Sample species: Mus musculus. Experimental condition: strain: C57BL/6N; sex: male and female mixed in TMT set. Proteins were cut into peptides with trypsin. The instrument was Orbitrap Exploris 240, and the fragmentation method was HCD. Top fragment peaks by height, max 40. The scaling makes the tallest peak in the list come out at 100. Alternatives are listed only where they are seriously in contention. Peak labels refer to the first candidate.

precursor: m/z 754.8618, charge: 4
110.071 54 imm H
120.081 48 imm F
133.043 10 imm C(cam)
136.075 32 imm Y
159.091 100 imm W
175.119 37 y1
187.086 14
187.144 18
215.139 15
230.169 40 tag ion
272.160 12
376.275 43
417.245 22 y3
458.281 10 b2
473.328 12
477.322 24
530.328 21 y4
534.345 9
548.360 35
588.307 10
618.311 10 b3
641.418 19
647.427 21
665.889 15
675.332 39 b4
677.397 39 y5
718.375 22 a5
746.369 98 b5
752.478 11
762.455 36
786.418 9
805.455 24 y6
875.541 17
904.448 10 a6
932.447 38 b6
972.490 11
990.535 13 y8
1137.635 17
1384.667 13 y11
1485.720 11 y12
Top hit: (+229.16)-VEC(+57.02)GAWIGYEHTSFC(+57.02)GQQFILER
Est. probability: 99%
Not ruled out: none in contention
PTMs: a TMT 6/10/11-plex tag on the N-terminus, carbamidomethylation on C3 and carbamidomethylation on C15
Molecular formula: C132[13C]4H199N34[15N]O39S2
Theoretical neutral mass: 3015.4210 Da
Precursor error: -1.0 ppm
Intensity explained: 66%
Bonds covered: 13 of 22
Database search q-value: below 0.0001
Species: Mus musculus
Observed mass: 3015.418 Da